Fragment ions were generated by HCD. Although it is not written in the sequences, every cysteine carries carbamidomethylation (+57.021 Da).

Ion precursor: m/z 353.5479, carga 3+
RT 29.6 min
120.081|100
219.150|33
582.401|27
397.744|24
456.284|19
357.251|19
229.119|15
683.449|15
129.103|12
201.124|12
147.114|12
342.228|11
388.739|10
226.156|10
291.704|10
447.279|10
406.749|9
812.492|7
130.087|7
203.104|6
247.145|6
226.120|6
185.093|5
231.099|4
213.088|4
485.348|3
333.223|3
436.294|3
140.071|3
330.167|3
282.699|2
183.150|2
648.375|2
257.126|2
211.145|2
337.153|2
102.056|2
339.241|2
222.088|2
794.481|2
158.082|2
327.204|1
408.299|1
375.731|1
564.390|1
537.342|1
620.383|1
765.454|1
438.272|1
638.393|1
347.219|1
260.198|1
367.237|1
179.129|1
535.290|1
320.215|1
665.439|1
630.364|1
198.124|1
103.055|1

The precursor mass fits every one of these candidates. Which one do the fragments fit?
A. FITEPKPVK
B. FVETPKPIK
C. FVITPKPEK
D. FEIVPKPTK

(B)
Matched b and y ions: 2 for A, 13 for B, 5 for C and 2 for D.

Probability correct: 99%
Assignments:
ion	m/z
imm(F)	120.081
a2+	219.150
y5+	582.401
y7-H2O++	397.744
y8++	456.284
y3+	357.251
internal VE	229.119
y6+	683.449
y1-H2O+	129.103
internal VE-CO	201.124
y1+	147.114
y6++	342.228
internal PK	226.156
y5++	291.704
y8-H2O++	447.279
y7++	406.749
y7+	812.492
y1-NH3+	130.087
internal ET-CO	203.104
b2+	247.145
internal ET	231.099
internal ET-H2O	213.088
y4+	485.348
y6-H2O++	333.223
internal PKPI	436.294
internal VET	330.167
internal PI-CO	183.150
internal PI	211.145
imm(E)	102.056
y3-H2O+	339.241
y7-H2O+	794.481
internal TPK	327.204
y2+	260.198
y3++	179.129
y6-H2O+	665.439